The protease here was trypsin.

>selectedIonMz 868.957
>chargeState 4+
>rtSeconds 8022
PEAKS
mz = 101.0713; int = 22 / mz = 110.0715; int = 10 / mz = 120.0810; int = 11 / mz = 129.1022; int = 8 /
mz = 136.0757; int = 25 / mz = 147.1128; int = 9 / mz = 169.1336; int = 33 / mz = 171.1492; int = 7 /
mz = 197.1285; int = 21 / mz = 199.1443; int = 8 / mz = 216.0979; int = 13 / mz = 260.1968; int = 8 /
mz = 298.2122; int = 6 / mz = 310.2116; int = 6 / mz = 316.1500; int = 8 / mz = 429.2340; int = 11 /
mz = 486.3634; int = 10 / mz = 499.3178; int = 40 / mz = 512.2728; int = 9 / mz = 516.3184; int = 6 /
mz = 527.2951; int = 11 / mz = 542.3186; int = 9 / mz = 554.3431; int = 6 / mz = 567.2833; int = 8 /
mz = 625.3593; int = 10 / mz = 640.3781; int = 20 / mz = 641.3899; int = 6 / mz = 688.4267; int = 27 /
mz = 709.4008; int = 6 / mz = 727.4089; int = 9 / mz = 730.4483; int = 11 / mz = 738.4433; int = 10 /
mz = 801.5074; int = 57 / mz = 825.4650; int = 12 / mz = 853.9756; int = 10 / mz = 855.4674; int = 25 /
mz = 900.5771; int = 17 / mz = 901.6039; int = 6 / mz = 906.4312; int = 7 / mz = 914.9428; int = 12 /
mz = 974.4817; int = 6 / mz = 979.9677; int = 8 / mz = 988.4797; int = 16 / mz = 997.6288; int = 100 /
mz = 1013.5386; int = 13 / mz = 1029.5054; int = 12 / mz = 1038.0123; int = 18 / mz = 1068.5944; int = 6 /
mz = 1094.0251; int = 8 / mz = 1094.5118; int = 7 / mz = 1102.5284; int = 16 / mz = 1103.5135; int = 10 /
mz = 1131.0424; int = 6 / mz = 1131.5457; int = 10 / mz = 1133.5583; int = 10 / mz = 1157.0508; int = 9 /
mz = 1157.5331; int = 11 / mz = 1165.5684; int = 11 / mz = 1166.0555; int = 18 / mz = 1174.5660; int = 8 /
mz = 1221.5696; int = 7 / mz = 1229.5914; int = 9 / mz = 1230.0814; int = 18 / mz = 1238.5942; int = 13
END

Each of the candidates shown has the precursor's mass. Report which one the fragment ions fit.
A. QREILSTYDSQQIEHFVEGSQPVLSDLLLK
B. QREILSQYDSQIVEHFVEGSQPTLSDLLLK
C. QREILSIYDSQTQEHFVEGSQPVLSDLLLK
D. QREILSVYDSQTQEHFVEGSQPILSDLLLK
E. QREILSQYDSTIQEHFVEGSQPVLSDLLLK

E

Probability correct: 99%
Ions assigned: a1 = 101.07 | imm. H = 110.07 | imm. F = 120.08 | y1-H2O = 129.10 | imm. Y = 136.08 | y1 = 147.11 | int PV-CO = 169.13 | int PV = 197.13 | int SQ = 216.10 | y2 = 260.20 | int PVL = 310.21 | int LSD = 316.15 | int LSDL = 429.23 | y4 = 486.36 | y9++ = 499.32 | int PVLSD = 512.27 | b4 = 527.30 | y10-H2O++ = 554.34 | b9++ = 567.28 | int PVLSDL = 625.36 | b5 = 640.38 | y6 = 688.43 | b6-H2O = 709.40 | b6 = 727.41 | y7 = 801.51 | b7 = 855.47 | y8 = 900.58 | b15-NH3++ = 906.43 | b15++ = 914.94 | b16-NH3++ = 979.97 | b16++ = 988.48 | y9 = 997.63 | b17-NH3++ = 1029.51 | b17++ = 1038.01 | b18-NH3++ = 1094.03 | b18++ = 1102.53 | b19++ = 1131.04 | b19++ isotope = 1131.55 | b9 = 1133.56 | b20-NH3++ = 1166.06 | b20++ = 1174.57 | b21-H2O++ = 1229.59 | b21-NH3++ = 1230.08 | b21++ = 1238.59